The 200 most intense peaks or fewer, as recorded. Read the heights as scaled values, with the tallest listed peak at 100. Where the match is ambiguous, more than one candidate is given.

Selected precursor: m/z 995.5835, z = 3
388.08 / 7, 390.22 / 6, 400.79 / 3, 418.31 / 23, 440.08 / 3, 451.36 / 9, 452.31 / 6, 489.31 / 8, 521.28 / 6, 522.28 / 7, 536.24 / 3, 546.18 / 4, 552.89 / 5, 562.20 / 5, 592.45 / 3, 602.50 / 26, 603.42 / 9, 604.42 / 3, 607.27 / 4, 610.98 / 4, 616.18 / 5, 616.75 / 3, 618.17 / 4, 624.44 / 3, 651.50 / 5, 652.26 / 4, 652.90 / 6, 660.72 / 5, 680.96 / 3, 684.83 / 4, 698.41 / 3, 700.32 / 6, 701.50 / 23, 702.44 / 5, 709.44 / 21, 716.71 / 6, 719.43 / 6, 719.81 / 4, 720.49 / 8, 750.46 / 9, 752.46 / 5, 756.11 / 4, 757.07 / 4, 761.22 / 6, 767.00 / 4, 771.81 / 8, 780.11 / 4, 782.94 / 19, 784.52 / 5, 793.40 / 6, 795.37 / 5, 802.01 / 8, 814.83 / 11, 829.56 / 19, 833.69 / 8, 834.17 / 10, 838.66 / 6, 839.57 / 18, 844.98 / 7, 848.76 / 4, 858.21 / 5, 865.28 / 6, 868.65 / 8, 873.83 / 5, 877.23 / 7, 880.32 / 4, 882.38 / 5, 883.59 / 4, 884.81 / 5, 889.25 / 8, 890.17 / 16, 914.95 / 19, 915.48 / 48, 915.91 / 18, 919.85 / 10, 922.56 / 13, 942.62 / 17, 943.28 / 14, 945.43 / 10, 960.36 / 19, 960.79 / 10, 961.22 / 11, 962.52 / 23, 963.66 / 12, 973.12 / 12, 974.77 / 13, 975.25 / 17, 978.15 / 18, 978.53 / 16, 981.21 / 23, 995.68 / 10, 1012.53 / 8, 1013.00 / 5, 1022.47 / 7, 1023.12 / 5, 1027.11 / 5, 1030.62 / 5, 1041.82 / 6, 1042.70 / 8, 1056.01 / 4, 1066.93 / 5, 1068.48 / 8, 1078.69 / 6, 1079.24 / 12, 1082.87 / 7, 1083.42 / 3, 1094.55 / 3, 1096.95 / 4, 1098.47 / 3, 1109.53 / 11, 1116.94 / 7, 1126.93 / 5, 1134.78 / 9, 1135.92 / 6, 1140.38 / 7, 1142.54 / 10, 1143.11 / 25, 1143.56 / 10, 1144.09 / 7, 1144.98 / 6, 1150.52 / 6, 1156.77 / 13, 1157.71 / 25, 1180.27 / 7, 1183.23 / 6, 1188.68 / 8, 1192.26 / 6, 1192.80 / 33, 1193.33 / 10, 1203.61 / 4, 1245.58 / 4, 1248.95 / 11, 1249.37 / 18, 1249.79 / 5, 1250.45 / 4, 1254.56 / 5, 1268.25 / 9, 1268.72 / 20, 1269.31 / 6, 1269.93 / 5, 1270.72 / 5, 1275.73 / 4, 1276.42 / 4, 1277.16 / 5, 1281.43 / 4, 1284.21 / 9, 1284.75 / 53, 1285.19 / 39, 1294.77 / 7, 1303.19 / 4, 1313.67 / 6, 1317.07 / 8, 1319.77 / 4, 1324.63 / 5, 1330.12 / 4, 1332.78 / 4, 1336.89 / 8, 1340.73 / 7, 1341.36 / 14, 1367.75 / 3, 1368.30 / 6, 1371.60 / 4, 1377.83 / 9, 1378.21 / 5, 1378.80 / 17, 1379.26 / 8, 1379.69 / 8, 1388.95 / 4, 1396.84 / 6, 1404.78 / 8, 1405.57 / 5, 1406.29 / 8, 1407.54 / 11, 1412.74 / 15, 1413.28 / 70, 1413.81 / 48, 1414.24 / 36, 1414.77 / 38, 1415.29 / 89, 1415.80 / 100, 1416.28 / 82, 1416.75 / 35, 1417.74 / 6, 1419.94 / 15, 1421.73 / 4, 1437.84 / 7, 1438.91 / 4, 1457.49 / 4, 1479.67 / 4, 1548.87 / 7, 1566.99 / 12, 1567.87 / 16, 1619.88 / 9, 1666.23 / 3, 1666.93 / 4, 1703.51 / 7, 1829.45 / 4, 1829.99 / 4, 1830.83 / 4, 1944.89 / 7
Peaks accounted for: 451.36 is y1 +K(tmtpro); 651.50 is y3 +AE; 752.46 is y4 +T; 962.52 is y6 +PL; 1437.84 is y10; 1566.99 is y11 +E; 833.69 is y12^2+ +V; 915.48 is y13^2+ +Y; 1078.69 is y16^2+ +LVD; 1143.11 is y17^2+ +Q; 1192.26 is y18^2+ +V; 1248.95 is y19^2+ +L; 1284.21 is y20^2+ +A; 418.31 is b1 +(tmtpro)-I; 489.31 is b2 +A; 602.50 is b3 +L; 701.50 is b4 +V; 829.56 is b5 +Q; 942.62 is b6 +L; 1156.77 is b8 +VD; 1319.77 is b9 +Y; 603.42 is b3 M+1; 702.44 is b4 M+1; 963.66 is y6 M+1; 1438.91 is y10 M+1
Top candidate: (tmtpro)-IALVQLVDYVEATFRPLTAEK(tmtpro) (90%)
Mods: a TMTpro tag on the N-terminus and a TMTpro tag on K21 | Elemental formula: C126[13C]14H228N28[15N]4O38 | Calculated mass: 2983.7243 Da | Mass error: +1.5 ppm | Explained intensity: 15% | Backbone bonds with an ion: 14 of 20 | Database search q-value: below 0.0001

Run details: Taxonomy: Streptomyces formicae. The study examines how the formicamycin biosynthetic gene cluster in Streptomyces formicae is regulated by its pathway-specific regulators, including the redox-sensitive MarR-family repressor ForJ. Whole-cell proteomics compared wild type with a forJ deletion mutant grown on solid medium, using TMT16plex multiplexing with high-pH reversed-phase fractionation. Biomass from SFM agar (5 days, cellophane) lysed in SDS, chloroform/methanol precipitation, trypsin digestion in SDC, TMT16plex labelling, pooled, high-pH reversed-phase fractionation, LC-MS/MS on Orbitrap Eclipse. Sample conditions: material: whole-cell biomass; medium: SFM agar; time: 5 days growth. Proteins were cut into peptides with trypsin. The mass spectrometer used was Orbitrap Eclipse, with CID as the fragmentation method. Fragment tolerance: 0.5 m/z.